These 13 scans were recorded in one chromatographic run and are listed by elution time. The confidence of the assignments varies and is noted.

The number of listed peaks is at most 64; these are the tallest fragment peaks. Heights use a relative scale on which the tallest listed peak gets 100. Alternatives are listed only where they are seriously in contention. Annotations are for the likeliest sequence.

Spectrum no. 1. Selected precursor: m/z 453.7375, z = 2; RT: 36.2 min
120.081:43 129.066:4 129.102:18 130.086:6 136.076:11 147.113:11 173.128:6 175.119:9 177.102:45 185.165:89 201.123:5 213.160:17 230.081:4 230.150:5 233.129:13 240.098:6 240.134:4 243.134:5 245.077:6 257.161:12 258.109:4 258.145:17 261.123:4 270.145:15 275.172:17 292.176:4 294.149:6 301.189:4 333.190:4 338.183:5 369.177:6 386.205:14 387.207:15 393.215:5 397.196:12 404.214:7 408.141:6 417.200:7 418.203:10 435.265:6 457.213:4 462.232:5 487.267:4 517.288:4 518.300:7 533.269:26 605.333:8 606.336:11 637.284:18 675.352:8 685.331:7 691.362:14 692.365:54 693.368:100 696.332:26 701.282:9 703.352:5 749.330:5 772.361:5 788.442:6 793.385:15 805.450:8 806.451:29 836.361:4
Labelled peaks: 175.119 y1, 333.190 y3, 462.232 y4, 533.269 y5, 696.332 y6, 793.385 y7, 397.196 y7^2, 136.076 imm Y
Proposed peptides:
1. IPYAEASR (90%)
Elemental formula: C40H63N11O13 | Precursor error: -0.3 ppm | Matched intensity: 12%
Likely co-fragmented peptide: ASDM(ox)WGPK [z=2] - 147.113 y1, 301.189 y3, 487.267 y4, 749.330 y6, 836.361 y7

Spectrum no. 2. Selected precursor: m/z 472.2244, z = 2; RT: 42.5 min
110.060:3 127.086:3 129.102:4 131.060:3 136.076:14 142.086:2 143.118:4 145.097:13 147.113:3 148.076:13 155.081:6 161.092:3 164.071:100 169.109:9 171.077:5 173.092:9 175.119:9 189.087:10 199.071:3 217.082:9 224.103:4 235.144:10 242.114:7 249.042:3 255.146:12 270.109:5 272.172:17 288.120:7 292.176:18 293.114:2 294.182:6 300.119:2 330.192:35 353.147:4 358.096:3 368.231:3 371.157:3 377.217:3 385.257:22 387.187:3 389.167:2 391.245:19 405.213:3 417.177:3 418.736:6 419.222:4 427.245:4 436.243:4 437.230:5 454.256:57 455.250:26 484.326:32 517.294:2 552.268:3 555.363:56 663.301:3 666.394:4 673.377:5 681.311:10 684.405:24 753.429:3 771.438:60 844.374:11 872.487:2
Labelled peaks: 147.113 y1, 294.182 y2, 552.268 y4, 681.311 y5, 844.374 y6, 129.102 y1-18, 405.213 y3-18, 663.301 y5-18, 235.144 a2, 136.076 imm Y
Proposed peptides:
1. VYEEEFK (90%)
Elemental formula: C44H62N8O15 | Precursor error: +0.8 ppm | Matched intensity: 9%
Likely co-fragmented peptide: ATSEAVLPR [z=2] - 173.092 b2, 175.119 y1, 272.172 y2, 385.257 y3, 389.167 b4, 484.326 y4, 555.363 y5, 684.405 y6, 771.438 y7, 872.487 y8

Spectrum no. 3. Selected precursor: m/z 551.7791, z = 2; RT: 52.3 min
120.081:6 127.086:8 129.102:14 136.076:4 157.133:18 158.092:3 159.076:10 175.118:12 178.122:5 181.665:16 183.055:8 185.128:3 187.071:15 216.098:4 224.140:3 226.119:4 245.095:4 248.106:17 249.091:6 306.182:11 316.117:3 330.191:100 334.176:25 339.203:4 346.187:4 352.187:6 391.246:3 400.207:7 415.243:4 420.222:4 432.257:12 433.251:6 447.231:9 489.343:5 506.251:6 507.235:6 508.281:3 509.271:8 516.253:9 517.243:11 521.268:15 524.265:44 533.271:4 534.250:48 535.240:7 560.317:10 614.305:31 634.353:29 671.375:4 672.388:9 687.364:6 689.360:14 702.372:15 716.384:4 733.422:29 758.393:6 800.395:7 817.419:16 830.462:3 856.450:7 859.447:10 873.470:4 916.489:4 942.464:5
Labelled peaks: 175.118 y1, 346.187 y3, 447.231 y4, 560.317 y5, 689.360 y6, 817.419 y7, 916.489 y8, 187.071 b2, 158.092 y1-17, 800.395 y7-17, 400.207 y7-18^2, 159.076 a2
Proposed peptides:
1. DAVQELTNGR (99%)
Elemental formula: C44H75N15O18 | Precursor error: +2.0 ppm | Matched intensity: 15%

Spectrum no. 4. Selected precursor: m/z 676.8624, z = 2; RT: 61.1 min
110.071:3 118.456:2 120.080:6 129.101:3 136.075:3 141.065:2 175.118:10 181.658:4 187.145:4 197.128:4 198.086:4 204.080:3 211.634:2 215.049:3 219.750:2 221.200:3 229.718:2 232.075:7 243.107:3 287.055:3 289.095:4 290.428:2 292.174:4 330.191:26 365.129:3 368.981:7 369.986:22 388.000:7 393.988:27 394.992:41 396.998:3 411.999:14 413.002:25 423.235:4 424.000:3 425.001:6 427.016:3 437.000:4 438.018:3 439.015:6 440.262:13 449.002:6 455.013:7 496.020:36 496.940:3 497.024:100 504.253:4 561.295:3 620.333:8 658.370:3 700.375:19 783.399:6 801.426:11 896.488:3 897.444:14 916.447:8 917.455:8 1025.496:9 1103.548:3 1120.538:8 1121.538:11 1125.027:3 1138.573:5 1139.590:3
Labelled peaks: 175.118 y1, 620.333 y6, 783.399 y7, 897.444 y8, 1025.496 y9, 1138.573 y10, 504.253 y9-18^2, 1121.538 y10-17, 197.128 b2-18, 187.145 a2, 136.075 imm Y
Proposed peptides:
1. LTLQNYTATTAR (90%)
Elemental formula: C58H97N17O20 | Precursor error: +0.5 ppm | Matched intensity: 14%
Likely co-fragmented peptide: AC(cam)GFDTPYPPAR [z=2] - 232.075 b2, 289.095 b3, 440.262 y4, 700.375 y6, 801.426 y7, 916.447 y8, 1120.538 y10

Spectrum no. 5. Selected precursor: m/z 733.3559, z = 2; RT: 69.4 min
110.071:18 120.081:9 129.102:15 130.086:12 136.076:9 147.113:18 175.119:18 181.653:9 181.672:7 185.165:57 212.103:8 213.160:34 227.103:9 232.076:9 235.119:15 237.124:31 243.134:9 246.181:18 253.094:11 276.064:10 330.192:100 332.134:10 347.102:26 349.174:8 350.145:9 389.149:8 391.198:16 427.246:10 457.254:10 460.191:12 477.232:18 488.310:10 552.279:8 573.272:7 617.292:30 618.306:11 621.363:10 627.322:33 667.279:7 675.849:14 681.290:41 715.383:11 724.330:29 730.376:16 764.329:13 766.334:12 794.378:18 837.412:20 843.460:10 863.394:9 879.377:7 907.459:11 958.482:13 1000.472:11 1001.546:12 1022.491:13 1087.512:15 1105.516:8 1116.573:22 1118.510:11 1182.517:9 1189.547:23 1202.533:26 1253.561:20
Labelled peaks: 147.113 y1, 349.174 y3, 477.232 y5, 681.290 y7, 794.378 y8, 907.459 y9, 1022.491 y10, 1182.517 y11, 1253.561 y12, 213.160 b2, 129.102 y1-18, 130.086 y1-17, 617.292 y7-64, 730.376 y8-64, 843.460 y9-64, 958.482 y10-64, 185.165 a2, 347.102 int(AC(cam)D), 389.149 int(C(cam)DL), 460.191 int(AC(cam)DL)
Proposed peptides:
1. LVAC(cam)DLIGM(ox)GASDK (99%)
Elemental formula: C60H104N16O22S2 | Precursor error: +1.4 ppm | Matched intensity: 37%
Likely co-fragmented peptide: TYDSYLGDDYVR [z=2] - 175.119 y1, 552.279 y4, 724.330 y6, 837.412 y7, 1000.472 y8, 1087.512 y9, 1202.533 y10

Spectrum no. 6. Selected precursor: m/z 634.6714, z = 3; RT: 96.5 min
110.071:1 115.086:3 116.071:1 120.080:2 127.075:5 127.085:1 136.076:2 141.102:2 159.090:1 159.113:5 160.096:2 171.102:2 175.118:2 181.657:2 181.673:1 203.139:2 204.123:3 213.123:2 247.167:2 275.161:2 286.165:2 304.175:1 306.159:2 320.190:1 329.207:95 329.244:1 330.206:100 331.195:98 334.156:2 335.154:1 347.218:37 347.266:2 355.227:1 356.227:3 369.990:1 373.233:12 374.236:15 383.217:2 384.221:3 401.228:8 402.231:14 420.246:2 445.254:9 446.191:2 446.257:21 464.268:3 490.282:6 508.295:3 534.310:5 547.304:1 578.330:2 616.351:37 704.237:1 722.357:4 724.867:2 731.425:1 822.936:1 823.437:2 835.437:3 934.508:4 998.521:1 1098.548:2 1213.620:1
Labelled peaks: 175.118 y1, 547.304 y4, 731.425 y6, 1098.548 y9, 724.867 y12^2, 822.936 y14^2, 110.071 imm H, 159.090 imm W, 823.437 y14^2 isotope
Proposed peptides:
1. ASVPVHVNTHEALWVSR (90%)
Elemental formula: C85H132N26O24 | Precursor error: +0.8 ppm | Matched intensity: 3%

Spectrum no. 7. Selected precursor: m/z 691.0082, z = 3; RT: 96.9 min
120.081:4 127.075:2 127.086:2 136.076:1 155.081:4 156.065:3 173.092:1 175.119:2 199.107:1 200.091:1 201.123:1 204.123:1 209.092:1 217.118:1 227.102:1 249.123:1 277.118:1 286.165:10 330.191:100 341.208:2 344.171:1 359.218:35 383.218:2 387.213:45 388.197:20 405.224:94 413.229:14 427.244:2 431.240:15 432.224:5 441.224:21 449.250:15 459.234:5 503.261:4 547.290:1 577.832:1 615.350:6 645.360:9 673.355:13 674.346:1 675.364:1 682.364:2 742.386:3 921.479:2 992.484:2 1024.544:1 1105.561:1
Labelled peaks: 175.119 y1, 682.364 y6, 1024.544 y9, 675.364 y12^2, 120.081 imm F
Proposed peptides:
1. ADSEFTAPEVTQLAEGLHR (60%)

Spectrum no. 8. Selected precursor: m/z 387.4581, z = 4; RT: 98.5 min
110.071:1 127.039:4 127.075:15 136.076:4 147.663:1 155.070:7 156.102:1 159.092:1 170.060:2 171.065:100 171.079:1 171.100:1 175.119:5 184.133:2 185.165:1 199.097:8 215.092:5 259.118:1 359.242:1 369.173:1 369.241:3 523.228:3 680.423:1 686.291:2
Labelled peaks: 175.119 y1, 359.242 y3, 680.423 y6, 110.071 imm H, 159.092 imm W
Proposed peptides:
1. WTAEEHLHAIALR (90%)
Elemental formula: C70H107N21O19 | Precursor error: -1.2 ppm | Matched intensity: 6%

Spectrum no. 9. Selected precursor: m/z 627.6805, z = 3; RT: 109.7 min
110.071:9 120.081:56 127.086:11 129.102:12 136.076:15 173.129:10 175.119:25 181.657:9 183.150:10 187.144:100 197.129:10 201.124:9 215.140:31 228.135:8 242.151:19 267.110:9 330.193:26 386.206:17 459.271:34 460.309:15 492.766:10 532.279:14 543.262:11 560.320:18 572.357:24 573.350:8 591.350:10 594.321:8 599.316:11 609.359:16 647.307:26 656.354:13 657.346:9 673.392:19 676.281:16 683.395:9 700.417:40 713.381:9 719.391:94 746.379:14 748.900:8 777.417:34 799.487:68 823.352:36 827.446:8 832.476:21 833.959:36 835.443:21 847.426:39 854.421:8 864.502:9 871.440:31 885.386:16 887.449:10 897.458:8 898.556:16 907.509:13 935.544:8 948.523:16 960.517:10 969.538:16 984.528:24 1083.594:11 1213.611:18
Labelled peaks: 175.119 y1, 719.391 y6, 832.476 y7, 969.538 y8, 1213.611 y10, 713.381 y12^2, 748.900 y13^2, 777.417 y14^2, 833.959 y15^2, 215.140 b2, 197.129 b2-18, 187.144 a2, 242.151 int(LGA), 110.071 imm H, 136.076 imm Y
Proposed peptides:
1. TLLGALVDEHLPGVQYR (99%)
Elemental formula: C85H137N23O25 | Precursor error: +2.2 ppm | Matched intensity: 34%
Likely co-fragmented peptide: EHFDFFPLTVDVEER [z=3] - 267.110 b2, 532.279 y4, 647.307 y5, 676.281 b5, 746.379 y6, 823.352 b6, 847.426 y7

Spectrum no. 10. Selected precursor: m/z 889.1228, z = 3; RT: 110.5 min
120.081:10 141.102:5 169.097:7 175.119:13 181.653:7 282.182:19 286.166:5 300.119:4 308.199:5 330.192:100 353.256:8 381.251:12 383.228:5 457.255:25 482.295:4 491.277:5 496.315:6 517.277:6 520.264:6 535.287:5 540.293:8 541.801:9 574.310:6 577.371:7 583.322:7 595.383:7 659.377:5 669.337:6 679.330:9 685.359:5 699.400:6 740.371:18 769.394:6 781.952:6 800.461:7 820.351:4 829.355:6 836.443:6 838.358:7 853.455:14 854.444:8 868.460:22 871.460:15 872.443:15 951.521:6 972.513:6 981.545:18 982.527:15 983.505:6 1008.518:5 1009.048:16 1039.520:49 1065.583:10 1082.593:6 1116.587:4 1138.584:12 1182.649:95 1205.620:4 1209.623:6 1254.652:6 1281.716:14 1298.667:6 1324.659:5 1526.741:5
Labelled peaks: 175.119 y1, 540.293 y4, 669.337 y5, 740.371 y6, 853.455 y7, 1039.520 y9, 520.264 y9^2, 1138.584 y10, 1209.623 y11, 1324.659 y12, 1526.741 y14, 1205.620 y22^2, 1008.518 b10-18, 308.199 int(PPL)
Proposed peptides:
1. SAPPLLSC(cam)TVITTDAVGELAEIHDR (90%)
Elemental formula: C114H189N31O40S | Precursor error: +1.4 ppm | Matched intensity: 20%

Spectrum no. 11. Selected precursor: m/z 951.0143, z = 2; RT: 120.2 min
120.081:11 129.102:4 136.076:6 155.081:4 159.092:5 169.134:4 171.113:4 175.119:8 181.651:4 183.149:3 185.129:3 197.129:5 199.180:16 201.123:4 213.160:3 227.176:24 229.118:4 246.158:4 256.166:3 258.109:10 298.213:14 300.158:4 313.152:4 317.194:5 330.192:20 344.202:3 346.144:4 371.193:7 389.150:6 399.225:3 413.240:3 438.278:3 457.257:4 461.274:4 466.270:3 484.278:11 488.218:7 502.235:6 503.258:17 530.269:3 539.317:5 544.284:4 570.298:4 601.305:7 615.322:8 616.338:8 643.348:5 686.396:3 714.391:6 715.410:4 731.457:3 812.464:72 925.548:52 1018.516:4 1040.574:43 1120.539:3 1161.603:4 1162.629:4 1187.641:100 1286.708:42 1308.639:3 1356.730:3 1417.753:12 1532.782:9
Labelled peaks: 175.119 y1, 246.158 y2, 317.194 y3, 503.258 y5, 616.338 y6, 715.410 y7, 812.464 y8, 925.548 y9, 1040.574 y10, 1187.641 y11, 1286.708 y12, 1417.753 y13, 1532.782 y14, 227.176 b2, 298.213 b3, 484.278 b5, 615.322 b6, 714.391 b7, 466.270 b5-18, 199.180 a2, 686.396 a7, 169.134 int(PV-28), 171.113 int(IG), 185.129 int(LA), 197.129 int(PV), 201.123 int(DL-28), 213.160 int(VI), 229.118 int(DL), 256.166 int(LAA), 258.109 int(AAD), 300.158 int(IGE), 346.144 int(DMV), 371.193 int(LAAD), 389.150 int(AADM), 399.225 int(VIGE), 120.081 imm F
Proposed peptides:
1. LLAADMVFDLPVIGEAAR (99%)
Elemental formula: C86H141N21O25S | Precursor error: +0.6 ppm | Matched intensity: 80%

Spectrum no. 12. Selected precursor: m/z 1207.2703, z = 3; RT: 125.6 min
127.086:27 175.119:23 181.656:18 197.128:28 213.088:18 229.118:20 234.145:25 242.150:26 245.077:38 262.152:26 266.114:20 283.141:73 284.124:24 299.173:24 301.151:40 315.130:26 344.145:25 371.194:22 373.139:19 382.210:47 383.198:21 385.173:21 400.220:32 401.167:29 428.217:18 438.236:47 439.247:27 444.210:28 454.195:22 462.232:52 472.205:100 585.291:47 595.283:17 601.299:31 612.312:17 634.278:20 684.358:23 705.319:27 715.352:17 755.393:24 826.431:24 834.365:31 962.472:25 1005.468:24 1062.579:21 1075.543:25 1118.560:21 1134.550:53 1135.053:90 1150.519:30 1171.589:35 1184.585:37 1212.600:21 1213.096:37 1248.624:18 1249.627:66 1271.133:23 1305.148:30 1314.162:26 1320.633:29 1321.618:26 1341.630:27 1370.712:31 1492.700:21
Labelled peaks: 234.145 y2, 438.236 y4, 601.299 y5, 301.151 y5^2, 1150.519 y11, 1320.633 y13, 1134.550 y22^2, 1212.600 y24^2, 245.077 b2, 344.145 b3, 401.167 b4, 472.205 b5, 585.291 b6, 684.358 b7, 755.393 b8, 826.431 b9, 454.195 b5-18, 444.210 a5, 242.150 int(GAI), 299.173 int(AAGV), 315.130 int(DAAG), 371.194 int(AALD), 1135.053 y22^2 isotope, 1213.096 y24^2 isotope
Proposed peptides:
1. DEVGAIVAALDAAGVPVIEVTHGDGLGGSSFNYGFSK (90%)
Elemental formula: C161H247N41O54 | Precursor error: +1.3 ppm | Matched intensity: 44%

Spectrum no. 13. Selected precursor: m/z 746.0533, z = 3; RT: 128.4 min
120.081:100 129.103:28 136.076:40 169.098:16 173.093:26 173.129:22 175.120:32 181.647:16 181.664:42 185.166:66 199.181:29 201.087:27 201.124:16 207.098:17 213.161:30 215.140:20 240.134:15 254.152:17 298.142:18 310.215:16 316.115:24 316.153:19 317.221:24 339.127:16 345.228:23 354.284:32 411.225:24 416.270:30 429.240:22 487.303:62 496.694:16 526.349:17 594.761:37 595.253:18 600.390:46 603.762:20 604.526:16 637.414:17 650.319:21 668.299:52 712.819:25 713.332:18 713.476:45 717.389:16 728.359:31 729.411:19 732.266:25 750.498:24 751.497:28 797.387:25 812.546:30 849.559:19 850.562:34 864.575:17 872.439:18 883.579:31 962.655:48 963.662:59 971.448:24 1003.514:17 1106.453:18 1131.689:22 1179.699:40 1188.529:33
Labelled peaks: 175.120 y1, 345.228 y3, 416.270 y4, 487.303 y5, 600.390 y6, 713.476 y7, 812.546 y8, 883.579 y9, 1131.689 y11, 732.266 b7, 1188.529 b11-18, 120.081 imm F, 136.076 imm Y
Proposed peptides:
1. SPDSAC(cam)NPYLTFAVLLAAGLR (99%)
Elemental formula: C100H158N26O30S | Precursor error: +1.0 ppm | Matched intensity: 29%

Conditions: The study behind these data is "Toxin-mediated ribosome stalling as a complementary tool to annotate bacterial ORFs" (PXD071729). The sample was taken from Mycobacterium tuberculosis H37Rv. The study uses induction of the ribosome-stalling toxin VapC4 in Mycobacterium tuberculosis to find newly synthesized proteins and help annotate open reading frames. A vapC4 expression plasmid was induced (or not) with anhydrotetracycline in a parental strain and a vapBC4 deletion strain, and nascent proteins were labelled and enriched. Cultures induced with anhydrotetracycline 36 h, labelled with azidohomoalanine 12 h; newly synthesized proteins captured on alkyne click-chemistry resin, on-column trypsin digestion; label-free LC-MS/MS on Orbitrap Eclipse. The digesting enzyme was trypsin. Instrument | Orbitrap Eclipse.